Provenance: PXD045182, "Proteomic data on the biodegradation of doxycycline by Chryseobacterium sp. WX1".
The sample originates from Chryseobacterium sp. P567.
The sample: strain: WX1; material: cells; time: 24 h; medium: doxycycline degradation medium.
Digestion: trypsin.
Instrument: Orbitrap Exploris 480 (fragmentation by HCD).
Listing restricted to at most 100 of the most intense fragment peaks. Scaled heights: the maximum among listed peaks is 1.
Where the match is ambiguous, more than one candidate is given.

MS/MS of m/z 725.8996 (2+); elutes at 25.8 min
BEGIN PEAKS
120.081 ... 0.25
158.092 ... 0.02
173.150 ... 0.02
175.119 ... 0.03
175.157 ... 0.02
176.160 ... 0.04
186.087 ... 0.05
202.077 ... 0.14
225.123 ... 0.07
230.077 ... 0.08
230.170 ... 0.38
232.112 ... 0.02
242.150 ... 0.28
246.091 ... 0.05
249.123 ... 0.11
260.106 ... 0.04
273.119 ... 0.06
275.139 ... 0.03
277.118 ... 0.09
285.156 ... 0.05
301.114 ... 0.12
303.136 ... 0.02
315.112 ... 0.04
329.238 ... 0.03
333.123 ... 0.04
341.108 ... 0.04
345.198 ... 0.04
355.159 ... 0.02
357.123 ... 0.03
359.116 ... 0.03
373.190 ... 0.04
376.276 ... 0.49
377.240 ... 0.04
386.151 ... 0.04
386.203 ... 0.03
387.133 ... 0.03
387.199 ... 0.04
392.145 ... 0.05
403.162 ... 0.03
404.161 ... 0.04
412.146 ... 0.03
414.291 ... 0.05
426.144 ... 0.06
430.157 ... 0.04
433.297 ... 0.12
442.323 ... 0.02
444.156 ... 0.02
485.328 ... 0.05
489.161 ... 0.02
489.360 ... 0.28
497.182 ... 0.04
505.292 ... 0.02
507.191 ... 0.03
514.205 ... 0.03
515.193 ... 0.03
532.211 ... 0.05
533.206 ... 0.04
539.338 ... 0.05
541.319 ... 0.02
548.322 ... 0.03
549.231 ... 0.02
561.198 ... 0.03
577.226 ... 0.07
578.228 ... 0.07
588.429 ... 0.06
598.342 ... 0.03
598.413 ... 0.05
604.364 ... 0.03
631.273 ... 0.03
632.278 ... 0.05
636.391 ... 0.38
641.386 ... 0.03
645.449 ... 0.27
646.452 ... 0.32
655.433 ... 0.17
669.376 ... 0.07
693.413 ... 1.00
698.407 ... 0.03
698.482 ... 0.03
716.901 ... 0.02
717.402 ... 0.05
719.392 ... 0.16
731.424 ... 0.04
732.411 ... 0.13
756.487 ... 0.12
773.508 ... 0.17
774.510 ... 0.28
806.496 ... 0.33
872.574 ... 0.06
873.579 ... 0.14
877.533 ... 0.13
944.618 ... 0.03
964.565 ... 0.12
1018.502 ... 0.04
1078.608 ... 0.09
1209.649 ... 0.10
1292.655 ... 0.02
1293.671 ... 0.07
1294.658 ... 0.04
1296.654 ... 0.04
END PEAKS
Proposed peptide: IQMNSAIGPYK[+229.1629] - 99%
Formula: C62[13C]4H108N15[15N]O18S
Calculated mass: 1449.7853 Da
Mass error: -0.4 ppm
Explained intensity: 41%
Cleavages seen: 9 of 10
Observed mass: 1449.785 Da
Order not shown by the fragments: I1-Q2
Fragment annotation:
- b2-NH3, 225.12
- whole tag, 230.17
- b2, 242.15
- NSA internal, 273.12
- MNS-H2O internal, 315.11
- MNS internal, 333.12
- a3, 345.20
- b3, 373.19
- y1, 376.28
- NSAI internal, 386.20
- MNSA internal, 404.16
- y2, 539.34
- y3, 636.39
- y4, 693.41
- precursor-H2O 2+, 716.90
- y5, 806.50
- y6, 877.53
- y7, 964.57
- y8, 1078.61
- y9, 1209.65